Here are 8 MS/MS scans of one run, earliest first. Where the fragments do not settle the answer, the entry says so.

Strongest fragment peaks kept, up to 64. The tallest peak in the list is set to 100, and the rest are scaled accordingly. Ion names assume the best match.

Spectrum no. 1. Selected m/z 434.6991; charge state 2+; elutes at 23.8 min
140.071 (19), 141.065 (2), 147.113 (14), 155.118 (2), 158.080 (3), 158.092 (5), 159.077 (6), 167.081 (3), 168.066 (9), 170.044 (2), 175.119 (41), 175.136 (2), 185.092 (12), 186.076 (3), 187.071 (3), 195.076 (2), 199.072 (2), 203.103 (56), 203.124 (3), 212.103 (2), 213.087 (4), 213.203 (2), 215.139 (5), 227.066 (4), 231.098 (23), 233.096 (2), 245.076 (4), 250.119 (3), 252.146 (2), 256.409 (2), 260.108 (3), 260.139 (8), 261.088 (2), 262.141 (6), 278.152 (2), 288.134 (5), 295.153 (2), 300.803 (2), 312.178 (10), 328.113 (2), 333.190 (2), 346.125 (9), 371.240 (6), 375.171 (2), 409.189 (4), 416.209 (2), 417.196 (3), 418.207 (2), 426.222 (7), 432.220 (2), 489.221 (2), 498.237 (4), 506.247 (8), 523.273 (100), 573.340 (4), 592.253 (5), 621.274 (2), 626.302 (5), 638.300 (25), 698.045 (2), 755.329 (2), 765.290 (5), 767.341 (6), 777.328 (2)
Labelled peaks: y1-NH3 158.092 | y1 175.119 | a2 203.103 | internal-PN 212.103 | b2-H2O 213.087 | internal-ED-H2O 227.066 | b2 231.098 | internal-ED 245.076 | y4++ 262.141 | y2-NH3 295.153 | y2 312.178 | b3-H2O 328.113 | b3 346.125 | y6-H2O++ 375.171 | y3 426.222 | y4-NH3 506.247 | y4 523.273 | y5-NH3 621.274 | y5 638.300 | y6 767.341
ID: TEDPNHR (prob. 0.99)
Elemental formula: C34H53N13O14
Backbone bonds with an ion: 6 of 6
Taxon: Rattus norvegicus
Termini: one end was not made by the enzyme

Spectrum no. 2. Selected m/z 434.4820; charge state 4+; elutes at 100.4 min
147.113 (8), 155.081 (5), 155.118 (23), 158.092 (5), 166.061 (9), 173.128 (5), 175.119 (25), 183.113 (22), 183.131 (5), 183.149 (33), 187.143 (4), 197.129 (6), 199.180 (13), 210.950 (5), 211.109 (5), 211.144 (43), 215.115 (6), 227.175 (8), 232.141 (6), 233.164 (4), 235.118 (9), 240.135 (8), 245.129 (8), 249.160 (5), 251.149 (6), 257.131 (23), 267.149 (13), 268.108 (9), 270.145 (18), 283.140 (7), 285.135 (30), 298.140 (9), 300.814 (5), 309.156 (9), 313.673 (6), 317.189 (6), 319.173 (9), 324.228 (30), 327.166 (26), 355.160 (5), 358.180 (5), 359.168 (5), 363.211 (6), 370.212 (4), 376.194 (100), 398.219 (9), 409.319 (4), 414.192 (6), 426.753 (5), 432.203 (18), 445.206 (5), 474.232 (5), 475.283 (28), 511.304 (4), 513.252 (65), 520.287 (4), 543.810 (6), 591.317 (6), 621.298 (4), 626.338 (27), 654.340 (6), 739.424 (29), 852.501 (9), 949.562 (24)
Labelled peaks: y1-NH3 158.092 | y1 175.119 | internal-PL-CO 183.149 | internal-LL-CO 199.180 | internal-PL 211.144 | y2-NH3 215.115 | internal-LL 227.175 | y2 232.141 | internal-HP 235.118 | internal-IH 251.149 | y5++ 257.131 | internal-FH 285.135 | internal-D(-h2o)TV 298.140 | y6++ 313.673 | y9+++ 317.189 | y3 319.173 | internal-PLL 324.228 | a4 327.166 | b4 355.160 | y4-H2O 358.180 | y4-NH3 359.168 | y7++ 370.212 | y4 376.194 | y8++ 426.753 | internal-FFH 432.203 | internal-D(-h2o)TVF 445.206 | y9++ 475.283 | y5 513.252 | y10++ 543.810 | y6 626.338 | y7 739.424 | y8 852.501 | y9 949.562
ID: GD(-h2o)TVFFHPLLIHGSGR (prob. 0.55); GDT(-h2o)VFFHPLLIHGSGR (prob. 0.30)
Same sequence; the site is what is uncertain.
Taxon: Rattus norvegicus

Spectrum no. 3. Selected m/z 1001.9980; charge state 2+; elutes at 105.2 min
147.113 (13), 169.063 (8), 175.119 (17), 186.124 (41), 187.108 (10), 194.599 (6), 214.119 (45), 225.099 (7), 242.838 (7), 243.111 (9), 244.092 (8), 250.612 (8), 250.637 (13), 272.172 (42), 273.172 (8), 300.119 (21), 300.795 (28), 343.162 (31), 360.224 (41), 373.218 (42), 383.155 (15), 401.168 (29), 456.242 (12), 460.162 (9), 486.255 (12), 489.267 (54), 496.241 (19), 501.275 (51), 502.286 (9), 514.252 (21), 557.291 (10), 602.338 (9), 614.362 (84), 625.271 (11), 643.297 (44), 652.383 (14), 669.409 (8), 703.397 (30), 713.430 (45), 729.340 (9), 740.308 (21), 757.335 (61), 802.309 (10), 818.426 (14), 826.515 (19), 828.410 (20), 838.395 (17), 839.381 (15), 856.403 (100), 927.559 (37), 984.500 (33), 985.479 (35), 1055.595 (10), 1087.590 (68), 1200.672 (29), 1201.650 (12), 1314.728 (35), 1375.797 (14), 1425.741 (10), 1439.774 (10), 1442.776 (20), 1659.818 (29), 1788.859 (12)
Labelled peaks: y1 175.119 | a2 186.124 | b2 214.119 | y2 272.172 | b3 343.162 | y3 373.218 | b4-NH3 383.155 | internal-GC(cam)QN 460.162 | y4 501.275 | y5 614.362 | y6 713.430 | b7 802.309 | y7 826.515 | y8 927.559 | y9 1087.590 | y10 1200.672 | y11 1314.728 | y12-NH3 1425.741 | y12 1442.776 | y14 1659.818 | y15 1788.859
ID: NVEGC(cam)QNLC(cam)TLVIQTPR as its M+1 isotope (prob. 0.99)
Elemental formula: C82H140N26O28S2
Backbone bonds with an ion: 14 of 16

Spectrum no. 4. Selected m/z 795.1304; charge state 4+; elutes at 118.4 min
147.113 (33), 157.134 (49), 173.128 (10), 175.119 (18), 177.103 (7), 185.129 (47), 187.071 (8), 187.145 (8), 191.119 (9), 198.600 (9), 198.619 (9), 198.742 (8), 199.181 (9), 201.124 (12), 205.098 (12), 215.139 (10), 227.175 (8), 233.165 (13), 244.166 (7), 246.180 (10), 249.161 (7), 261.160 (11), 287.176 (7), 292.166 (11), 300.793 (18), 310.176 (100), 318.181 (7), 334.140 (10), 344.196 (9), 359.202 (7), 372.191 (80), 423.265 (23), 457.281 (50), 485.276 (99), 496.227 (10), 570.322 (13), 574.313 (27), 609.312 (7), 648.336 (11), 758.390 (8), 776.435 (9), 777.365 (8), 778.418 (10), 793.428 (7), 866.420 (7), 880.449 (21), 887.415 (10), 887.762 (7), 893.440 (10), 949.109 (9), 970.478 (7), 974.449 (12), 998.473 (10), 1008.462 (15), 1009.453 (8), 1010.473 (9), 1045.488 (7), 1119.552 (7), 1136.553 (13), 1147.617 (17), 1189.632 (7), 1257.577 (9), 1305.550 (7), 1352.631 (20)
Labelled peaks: y1 147.113 | a2 157.134 | b2 185.129 | y2 246.180 | y5++ 261.160 | internal-AFV 318.181 | internal-FGE 334.140 | y9-NH3++ 496.227 | b14++ 777.365 | y7 778.418 | y8 893.440 | y26+++ 949.109 | y9 1008.462 | y19++ 1045.488 | y10-NH3 1119.552 | y10 1136.553 | y12 1352.631
ID: LAFGESLMTHAM(ox)TFTAVSEKDDQEGAFVK as its M+1 isotope (prob. 0.70); LAFGESLM(ox)THAMTFTAVSEKDDQEGAFVK as its M+1 isotope (prob. 0.20)
Same sequence; the site is what is uncertain.
Taxon: Rattus norvegicus

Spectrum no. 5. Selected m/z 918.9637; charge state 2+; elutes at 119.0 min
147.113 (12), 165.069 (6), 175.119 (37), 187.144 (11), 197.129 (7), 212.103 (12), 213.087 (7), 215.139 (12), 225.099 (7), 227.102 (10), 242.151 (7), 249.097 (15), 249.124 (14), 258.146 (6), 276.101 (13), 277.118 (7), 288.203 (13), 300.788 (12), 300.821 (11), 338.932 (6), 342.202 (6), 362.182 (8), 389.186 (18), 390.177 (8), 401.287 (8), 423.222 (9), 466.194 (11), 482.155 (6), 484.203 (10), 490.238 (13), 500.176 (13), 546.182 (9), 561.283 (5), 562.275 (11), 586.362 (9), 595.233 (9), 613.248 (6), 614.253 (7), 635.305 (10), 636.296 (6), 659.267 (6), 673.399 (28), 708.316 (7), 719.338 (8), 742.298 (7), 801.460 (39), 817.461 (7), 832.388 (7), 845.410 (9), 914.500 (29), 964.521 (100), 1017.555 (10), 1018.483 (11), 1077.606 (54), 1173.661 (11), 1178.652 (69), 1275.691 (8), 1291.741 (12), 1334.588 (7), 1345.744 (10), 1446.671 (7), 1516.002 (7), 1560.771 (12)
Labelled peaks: y1 175.119 | internal-LT-CO 187.144 | internal-LT-H2O 197.129 | internal-LT 215.139 | a2 249.124 | b2 277.118 | y2 288.203 | y3 401.287 | b5 546.182 | y5 586.362 | b6 659.267 | y6 673.399 | b7-H2O 742.298 | y7 801.460 | y8 964.521 | y9 1077.606 | y10 1178.652 | y11 1291.741
ID: FED(-h2o)GDLTLYQSNAILR (prob. 0.45); FEDGD(-h2o)LTLYQSNAILR (prob. 0.45)
Same sequence; the site is what is uncertain.

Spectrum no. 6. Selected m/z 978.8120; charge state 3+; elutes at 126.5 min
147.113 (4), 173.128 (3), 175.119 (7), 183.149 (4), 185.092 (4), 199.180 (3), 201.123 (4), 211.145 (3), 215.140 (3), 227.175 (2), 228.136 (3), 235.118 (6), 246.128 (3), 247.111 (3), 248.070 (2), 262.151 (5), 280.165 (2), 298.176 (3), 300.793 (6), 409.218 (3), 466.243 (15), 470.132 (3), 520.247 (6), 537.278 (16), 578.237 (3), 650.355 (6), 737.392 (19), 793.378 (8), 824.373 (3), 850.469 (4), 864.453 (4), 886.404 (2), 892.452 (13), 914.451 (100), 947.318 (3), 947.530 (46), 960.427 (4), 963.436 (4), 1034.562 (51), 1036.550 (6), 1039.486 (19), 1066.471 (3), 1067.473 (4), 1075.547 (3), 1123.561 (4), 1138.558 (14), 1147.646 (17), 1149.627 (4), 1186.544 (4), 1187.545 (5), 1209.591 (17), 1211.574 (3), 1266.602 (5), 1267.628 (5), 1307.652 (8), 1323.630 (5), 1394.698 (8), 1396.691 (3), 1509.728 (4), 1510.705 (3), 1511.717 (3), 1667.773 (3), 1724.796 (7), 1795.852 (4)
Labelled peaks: internal-IS-CO 173.128 | y1 175.119 | internal-PL-CO 183.149 | internal-SP 185.092 | a2 199.180 | internal-IS 201.123 | internal-PL 211.145 | b2 227.175 | internal-VAG 228.136 | internal-VM(ox) 247.111 | internal-SC(cam) 248.070 | y2 262.151 | internal-ISP-H2O 280.165 | internal-ISP 298.176 | y3 409.218 | y4 466.243 | b10++ 520.247 | y5 537.278 | y6 650.355 | y7 737.392 | b8 793.378 | y8 850.469 | a9 864.453 | b9 892.452 | y9 947.530 | y10 1034.562 | b10 1039.486 | b11 1138.558 | y11 1147.646 | b12 1209.591 | b13 1266.602 | y12 1307.652 | b14 1323.630 | y13 1394.698 | y14 1509.728 | y16 1667.773 | y17 1724.796 | y18 1795.852
ID: LIAHGDADVM(ox)VAGGTDSC(cam)ISPLSLAGFSR as its M+1 isotope (prob. 0.99)
Elemental formula: C124H201N35O43S2
Backbone bonds with an ion: 22 of 28
Taxon: Rattus norvegicus

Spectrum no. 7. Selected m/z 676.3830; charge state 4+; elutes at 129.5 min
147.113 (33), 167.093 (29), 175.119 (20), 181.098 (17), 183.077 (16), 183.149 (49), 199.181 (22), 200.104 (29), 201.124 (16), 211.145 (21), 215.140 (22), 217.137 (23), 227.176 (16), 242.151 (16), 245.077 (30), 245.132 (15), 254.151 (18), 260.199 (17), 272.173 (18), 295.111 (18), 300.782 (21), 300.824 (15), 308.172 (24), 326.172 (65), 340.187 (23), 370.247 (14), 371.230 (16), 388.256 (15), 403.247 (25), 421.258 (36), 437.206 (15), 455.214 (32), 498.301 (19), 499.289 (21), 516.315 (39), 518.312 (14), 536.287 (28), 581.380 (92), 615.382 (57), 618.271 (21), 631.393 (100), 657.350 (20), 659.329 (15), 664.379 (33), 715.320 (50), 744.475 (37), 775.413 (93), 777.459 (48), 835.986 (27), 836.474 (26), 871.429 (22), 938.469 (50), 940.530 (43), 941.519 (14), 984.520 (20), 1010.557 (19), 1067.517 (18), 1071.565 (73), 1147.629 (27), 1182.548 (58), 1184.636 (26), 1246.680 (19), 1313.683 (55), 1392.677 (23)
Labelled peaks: a1 167.093 | y1 175.119 | y2 272.173 | b2 308.172 | internal-DPL 326.172 | y6-NH3++ 340.187 | b3-H2O 403.247 | b3 421.258 | b4 518.312 | y5 581.380 | b5 631.393 | b6 744.475 | y15++ 835.986 | y9 1010.557 | y10 1147.629 | y11 1246.680
ID: H(cam)LLPLIQC(cam)PTLIVHGEKDPLVPR (prob. 0.45); (cam)-HLLPLIQC(cam)PTLIVHGEKDPLVPR (prob. 0.25)
Same sequence; the site is what is uncertain.

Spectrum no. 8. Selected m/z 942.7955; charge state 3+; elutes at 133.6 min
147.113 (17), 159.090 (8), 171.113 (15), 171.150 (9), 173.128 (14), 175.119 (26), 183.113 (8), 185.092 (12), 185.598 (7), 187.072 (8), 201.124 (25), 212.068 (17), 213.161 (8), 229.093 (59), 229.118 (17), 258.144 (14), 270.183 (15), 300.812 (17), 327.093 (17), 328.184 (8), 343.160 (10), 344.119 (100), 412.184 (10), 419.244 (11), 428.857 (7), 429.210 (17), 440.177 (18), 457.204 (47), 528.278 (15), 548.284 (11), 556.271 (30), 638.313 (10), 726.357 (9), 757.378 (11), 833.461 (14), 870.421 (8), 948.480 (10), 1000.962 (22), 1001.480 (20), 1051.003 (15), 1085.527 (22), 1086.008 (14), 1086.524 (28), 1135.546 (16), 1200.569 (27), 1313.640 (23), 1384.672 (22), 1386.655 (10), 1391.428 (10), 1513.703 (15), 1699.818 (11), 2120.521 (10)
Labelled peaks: internal-VA 171.113 | y1 175.119 | internal-GE 187.072 | internal-DL-CO 201.124 | b2-NH3 212.068 | internal-LV 213.161 | b2 229.093 | internal-DL 229.118 | internal-VVA 270.183 | b3-NH3 327.093 | internal-NDL 343.160 | b3 344.119 | a4 429.210 | b4-NH3 440.177 | b4 457.204 | a5 528.278 | b5 556.271 | b6-NH3 638.313 | y18++ 1001.480 | y19++ 1051.003 | y20++ 1086.524 | y12 1386.655
ID: NNDLVVAVNGESVEALDH(ox)DGVVEM(ox)IR (prob. 0.35)

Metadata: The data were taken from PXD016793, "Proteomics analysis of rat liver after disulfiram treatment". The origin of the sample is Rattus norvegicus. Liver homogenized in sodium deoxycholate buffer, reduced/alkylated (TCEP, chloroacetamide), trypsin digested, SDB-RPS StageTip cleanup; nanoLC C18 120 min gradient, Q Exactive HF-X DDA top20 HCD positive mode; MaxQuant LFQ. Recorded for this sample: strain: Sprague-Dawley; material: liver; treatment: disulfiram; dose: 100 mg/kg body weight; medium: standard diet; time: 12 weeks. Digestion protease: trypsin. Ions fragmented via HCD.